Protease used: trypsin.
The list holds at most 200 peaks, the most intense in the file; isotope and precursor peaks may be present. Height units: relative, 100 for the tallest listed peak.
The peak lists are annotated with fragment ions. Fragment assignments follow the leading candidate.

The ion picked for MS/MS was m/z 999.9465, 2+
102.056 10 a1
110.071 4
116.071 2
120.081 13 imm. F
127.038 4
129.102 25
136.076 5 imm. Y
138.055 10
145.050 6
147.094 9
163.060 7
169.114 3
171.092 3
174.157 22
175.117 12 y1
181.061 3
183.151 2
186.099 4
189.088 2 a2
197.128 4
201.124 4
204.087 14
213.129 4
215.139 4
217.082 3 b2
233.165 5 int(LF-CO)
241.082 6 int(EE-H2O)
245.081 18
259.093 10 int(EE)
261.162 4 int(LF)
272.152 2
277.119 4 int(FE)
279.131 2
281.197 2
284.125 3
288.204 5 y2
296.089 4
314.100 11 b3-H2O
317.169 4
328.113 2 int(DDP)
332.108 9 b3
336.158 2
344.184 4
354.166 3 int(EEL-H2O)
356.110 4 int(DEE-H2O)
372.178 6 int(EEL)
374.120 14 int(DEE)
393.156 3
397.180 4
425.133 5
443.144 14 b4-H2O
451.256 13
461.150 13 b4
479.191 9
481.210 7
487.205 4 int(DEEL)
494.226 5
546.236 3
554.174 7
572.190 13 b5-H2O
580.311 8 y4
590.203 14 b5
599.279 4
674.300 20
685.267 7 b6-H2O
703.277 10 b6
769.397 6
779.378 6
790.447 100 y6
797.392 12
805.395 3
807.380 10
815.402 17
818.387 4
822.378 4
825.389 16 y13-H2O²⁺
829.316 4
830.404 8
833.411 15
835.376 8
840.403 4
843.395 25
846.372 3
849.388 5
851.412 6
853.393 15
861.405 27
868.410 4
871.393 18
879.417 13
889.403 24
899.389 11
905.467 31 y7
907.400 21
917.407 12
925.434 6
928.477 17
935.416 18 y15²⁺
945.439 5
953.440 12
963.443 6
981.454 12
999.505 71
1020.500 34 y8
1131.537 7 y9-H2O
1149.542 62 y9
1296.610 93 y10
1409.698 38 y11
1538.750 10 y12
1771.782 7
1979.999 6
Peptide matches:
1) ESDEELFEDDPIEYIR: confident, 99%
Modified residues: none
Calculated mass: 1997.8742 Da
Intensity explained: 48%
Precursor neutral mass: 1997.878 Da